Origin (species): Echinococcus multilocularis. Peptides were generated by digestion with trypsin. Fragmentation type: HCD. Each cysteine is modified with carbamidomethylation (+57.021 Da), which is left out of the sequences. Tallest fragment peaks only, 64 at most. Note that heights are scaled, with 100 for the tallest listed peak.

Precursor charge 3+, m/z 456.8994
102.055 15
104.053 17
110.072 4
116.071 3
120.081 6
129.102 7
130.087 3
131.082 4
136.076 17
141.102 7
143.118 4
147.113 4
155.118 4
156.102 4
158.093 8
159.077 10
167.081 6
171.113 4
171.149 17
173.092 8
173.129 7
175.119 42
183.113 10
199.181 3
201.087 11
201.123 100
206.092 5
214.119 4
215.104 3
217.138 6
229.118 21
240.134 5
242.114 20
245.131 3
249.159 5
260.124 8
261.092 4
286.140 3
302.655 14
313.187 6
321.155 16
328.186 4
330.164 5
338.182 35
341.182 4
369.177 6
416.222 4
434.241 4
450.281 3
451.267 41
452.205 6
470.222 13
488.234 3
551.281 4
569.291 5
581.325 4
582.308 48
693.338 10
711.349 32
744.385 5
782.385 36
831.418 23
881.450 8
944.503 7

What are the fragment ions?
imm. E 102.055 | imm. M 104.053 | internal-TG-CO 131.082 | imm. Y 136.076 | internal-VA-CO 143.118 | y_1-NH3 158.093 | internal-TG 159.077 | internal-VA 171.113 | internal-AE-CO 173.092 | y_1 175.119 | internal-AE 201.087 | a_2 201.123 | internal-ML-CO 217.138 | b_2 229.118 | internal-TGT-H2O 242.114 | internal-ML 245.131 | internal-TGT 260.124 | internal-EM 261.092 | y_2-NH3 321.155 | b_3 330.164 | y_2 338.182 | b_4-H2O 369.177 | y_3-NH3 434.241 | y_3 451.267 | b_5-H2O 470.222 | b_5 488.234 | b_6-H2O 569.291 | y_4 582.308 | y_5-H2O 693.338 | y_5 711.349 | y_6 782.385 | y_7 881.450

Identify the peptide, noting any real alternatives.
DLTGTVAEMLYR
How sure: very high
Other candidates: none found
Apparently also in the isolation window: VVDLISYMFKR (3+), giving y_3 450.281 | y_4 581.325 | y_5 744.385 | y_6 831.418 | y_7 944.503